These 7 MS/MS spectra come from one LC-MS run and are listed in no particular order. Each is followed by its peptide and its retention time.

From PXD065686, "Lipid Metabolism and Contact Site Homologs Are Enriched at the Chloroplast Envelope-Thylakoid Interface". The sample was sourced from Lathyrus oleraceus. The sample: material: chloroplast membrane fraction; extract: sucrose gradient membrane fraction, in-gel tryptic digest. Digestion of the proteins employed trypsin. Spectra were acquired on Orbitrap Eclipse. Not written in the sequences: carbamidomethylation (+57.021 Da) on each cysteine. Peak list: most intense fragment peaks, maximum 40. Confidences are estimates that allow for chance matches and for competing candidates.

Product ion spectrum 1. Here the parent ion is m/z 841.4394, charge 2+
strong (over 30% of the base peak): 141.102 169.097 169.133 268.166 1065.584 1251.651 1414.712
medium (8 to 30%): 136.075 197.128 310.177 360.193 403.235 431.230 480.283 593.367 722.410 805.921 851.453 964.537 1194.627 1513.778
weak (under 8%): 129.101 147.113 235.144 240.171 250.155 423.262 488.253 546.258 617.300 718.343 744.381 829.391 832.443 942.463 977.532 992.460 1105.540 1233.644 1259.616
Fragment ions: 147.113 is y_1+; 310.177 is y_2+; 423.262 is y_3+; 480.283 is y_4+; 593.367 is y_5+; 722.410 is y_6+; 851.453 is y_7+; 964.537 is y_8+; 1065.584 is y_9+; 1194.627 is y_10+; 1251.651 is y_11+; 1414.712 is y_12+; 1513.778 is y_13+; 805.921 is y_14++; 169.097 is b_2+; 268.166 is b_3+; 431.230 is b_4+; 488.253 is b_5+; 617.300 is b_6+; 718.343 is b_7+; 1259.616 is b_12+; 129.101 is y_1-H2O+; 1233.644 is y_11-H2O+; 250.155 is b_3-H2O+; 942.463 is b_9-H2O+; 141.102 is a_2+; 240.171 is a_3+; 403.235 is a_4+; 169.133 is internal-PV-CO; 197.128 is internal-PV; 360.193 is internal-PVY; 546.258 is internal-PVYGE; 136.075 is immonium Y
Putative peptide: APVYGETLEELGLYK
Est. probability: 99%
Lower-ranked matches: none close
Elution time: 88.9 minutes

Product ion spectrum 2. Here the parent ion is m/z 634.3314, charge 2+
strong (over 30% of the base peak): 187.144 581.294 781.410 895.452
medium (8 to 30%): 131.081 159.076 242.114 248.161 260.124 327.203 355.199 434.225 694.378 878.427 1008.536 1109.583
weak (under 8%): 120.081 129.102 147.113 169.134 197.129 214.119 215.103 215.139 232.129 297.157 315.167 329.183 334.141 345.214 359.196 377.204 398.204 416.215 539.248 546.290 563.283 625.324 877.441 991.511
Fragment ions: 147.113 is y_1+; 248.161 is y_2+; 377.204 is y_3+; 434.225 is y_4+; 581.294 is y_5+; 694.378 is y_6+; 781.410 is y_7+; 895.452 is y_8+; 1008.536 is y_9+; 1109.583 is y_10+; 159.076 is b_2+; 260.124 is b_3+; 129.102 is y_1-H2O+; 359.196 is y_3-H2O+; 416.215 is y_4-H2O+; 563.283 is y_5-H2O+; 877.441 is y_8-H2O+; 878.427 is y_8-NH3+; 991.511 is y_9-NH3+; 546.290 is y_10-H2O++; 242.114 is b_3-H2O+; 355.199 is b_4-H2O+; 131.081 is a_2+; 232.129 is a_3+; 625.324 is prec-H2O++; 187.144 is internal-TI-CO; 197.129 is internal-TI-H2O; 215.139 is internal-TI; 297.157 is internal-INS-H2O; 315.167 is internal-INS; 329.183 is internal-TIN; 334.141 is internal-FGE; 120.081 is immonium F
Putative peptide: SATINSIFGETK
Est. probability: 99%
Lower-ranked matches: none close
Elution time: 63.8 minutes

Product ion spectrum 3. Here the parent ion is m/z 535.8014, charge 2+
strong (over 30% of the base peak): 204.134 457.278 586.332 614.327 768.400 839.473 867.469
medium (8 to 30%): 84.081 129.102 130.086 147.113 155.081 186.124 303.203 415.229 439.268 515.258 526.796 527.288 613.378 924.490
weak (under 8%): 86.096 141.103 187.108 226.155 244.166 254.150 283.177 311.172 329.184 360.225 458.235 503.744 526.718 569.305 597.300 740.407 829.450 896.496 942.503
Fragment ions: 147.113 is y_1+; 204.134 is y_2+; 303.203 is y_3+; 360.225 is y_4+; 457.278 is y_5+; 458.235 is b_4+; 515.258 is b_5+; 614.327 is b_6+; 768.400 is b_8+; 867.469 is b_9+; 924.490 is b_10+; 129.102 is y_1-H2O+; 130.086 is y_1-NH3+; 186.124 is y_2-H2O+; 187.108 is y_2-NH3+; 597.300 is b_6-NH3+; 586.332 is a_6+; 740.407 is a_8+; 839.473 is a_9+; 896.496 is a_10+; 526.796 is prec-H2O++; 527.288 is prec-NH3++; 155.081 is internal-PG; 254.150 is internal-GVP; 311.172 is internal-GVPG; 84.081 is immonium K-NH3
Putative peptide: RATEGVPGVGK
Est. probability: 99%
Lower-ranked matches: none close
Elution time: 15.6 minutes

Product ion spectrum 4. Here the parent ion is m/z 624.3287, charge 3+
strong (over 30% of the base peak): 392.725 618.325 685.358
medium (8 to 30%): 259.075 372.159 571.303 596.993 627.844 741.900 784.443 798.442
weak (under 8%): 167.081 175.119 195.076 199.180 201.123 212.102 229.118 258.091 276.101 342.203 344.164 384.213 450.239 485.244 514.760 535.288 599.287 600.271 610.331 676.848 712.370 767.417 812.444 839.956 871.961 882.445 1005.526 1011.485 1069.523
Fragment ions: 175.119 is y_1+; 784.443 is y_6+; 392.725 is y_6++; 450.239 is y_7++; 514.760 is y_8++; 571.303 is y_9++; 627.844 is y_10++; 685.358 is y_11++; 741.900 is y_12++; 798.442 is y_13++; 871.961 is y_14++; 276.101 is b_2+; 767.417 is y_6-NH3+; 384.213 is y_6-NH3++; 882.445 is y_7-NH3+; 1011.485 is y_8-NH3+; 676.848 is y_11-NH3++; 839.956 is y_14-CH4SO++; 212.102 is b_2-CH4SO+; 258.091 is b_2-H2O+; 259.075 is b_2-NH3+; 372.159 is b_3-NH3+; 485.244 is b_4-NH3+; 599.287 is b_5-H2O+; 600.271 is b_5-NH3+; 712.370 is b_6-H2O+; 1069.523 is b_9-H2O+; 618.325 is prec-H2O+++; 201.123 is internal-LD-CO; 229.118 is internal-LD; 342.203 is internal-LLD; 610.331 is internal-PNEIR
Putative peptide: QM(ox)LLDLLEDPNEIRR
Est. probability: 99%
Lower-ranked matches: none close
Elution time: 84.6 minutes

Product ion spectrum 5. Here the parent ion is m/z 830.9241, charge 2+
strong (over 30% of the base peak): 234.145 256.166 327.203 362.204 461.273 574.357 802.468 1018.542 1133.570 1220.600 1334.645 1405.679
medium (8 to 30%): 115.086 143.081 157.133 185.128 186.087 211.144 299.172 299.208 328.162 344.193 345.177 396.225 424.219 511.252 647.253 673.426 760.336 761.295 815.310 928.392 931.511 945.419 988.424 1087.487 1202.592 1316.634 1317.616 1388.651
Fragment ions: 234.145 is y_2+; 362.204 is y_3+; 461.273 is y_4+; 574.357 is y_5+; 673.426 is y_6+; 802.468 is y_7+; 931.511 is y_8+; 1018.542 is y_9+; 1133.570 is y_10+; 1220.600 is y_11+; 1334.645 is y_12+; 1405.679 is y_13+; 143.081 is b_2+; 256.166 is b_3+; 327.203 is b_4+; 988.424 is b_10+; 1087.487 is b_11+; 344.193 is y_3-H2O+; 345.177 is y_3-NH3+; 1202.592 is y_11-H2O+; 1316.634 is y_12-H2O+; 1317.616 is y_12-NH3+; 1388.651 is y_13-NH3+; 424.219 is b_5-NH3+; 511.252 is b_6-NH3+; 115.086 is a_2+; 299.208 is a_4+; 157.133 is internal-AI-CO; 185.128 is internal-AI; 186.087 is internal-AN; 299.172 is internal-IAN
Putative peptide: AAIANSDSEEVIVQSK
Est. probability: 99%
Lower-ranked matches: none close
Elution time: 44.5 minutes

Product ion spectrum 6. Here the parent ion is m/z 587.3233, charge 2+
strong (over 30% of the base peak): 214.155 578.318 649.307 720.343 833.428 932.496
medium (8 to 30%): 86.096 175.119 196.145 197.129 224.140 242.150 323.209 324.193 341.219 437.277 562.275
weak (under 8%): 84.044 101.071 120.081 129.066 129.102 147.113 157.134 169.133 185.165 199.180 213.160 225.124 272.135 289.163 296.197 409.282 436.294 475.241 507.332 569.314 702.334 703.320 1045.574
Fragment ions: 175.119 is y_1+; 289.163 is y_2+; 475.241 is y_3+; 562.275 is y_4+; 649.307 is y_5+; 720.343 is y_6+; 833.428 is y_7+; 932.496 is y_8+; 1045.574 is y_9+; 242.150 is b_2+; 341.219 is b_3+; 272.135 is y_2-NH3+; 702.334 is y_6-H2O+; 703.320 is y_6-NH3+; 224.140 is b_2-H2O+; 225.124 is b_2-NH3+; 323.209 is b_3-H2O+; 324.193 is b_3-NH3+; 436.294 is b_4-H2O+; 437.277 is b_4-NH3+; 507.332 is b_5-H2O+; 101.071 is a_1+; 214.155 is a_2+; 578.318 is prec-H2O++; 185.165 is internal-LV-CO; 213.160 is internal-LV; 84.044 is immonium Q-NH3; 86.096 is immonium L/I
Putative peptide: QLVLASSWNR
Est. probability: 99%
Lower-ranked matches: none close
Elution time: 60.1 minutes

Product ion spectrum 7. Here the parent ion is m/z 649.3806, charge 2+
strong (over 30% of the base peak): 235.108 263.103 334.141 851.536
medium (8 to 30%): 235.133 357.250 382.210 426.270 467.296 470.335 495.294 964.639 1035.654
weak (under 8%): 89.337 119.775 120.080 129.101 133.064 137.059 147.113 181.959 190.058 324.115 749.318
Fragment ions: 147.113 is y_1+; 357.250 is y_3+; 470.335 is y_4+; 851.536 is y_8+; 426.270 is y_8++; 1035.654 is y_10+; 263.103 is b_2+; 334.141 is b_3+; 129.101 is y_1-H2O+; 235.108 is a_2+; 382.210 is internal-LPNG; 495.294 is internal-PNGLL; 120.080 is immonium F
Putative peptide: DFALPNGLLPLK
Est. probability: 99%
Lower-ranked matches: none close
Elution time: 102.3 minutes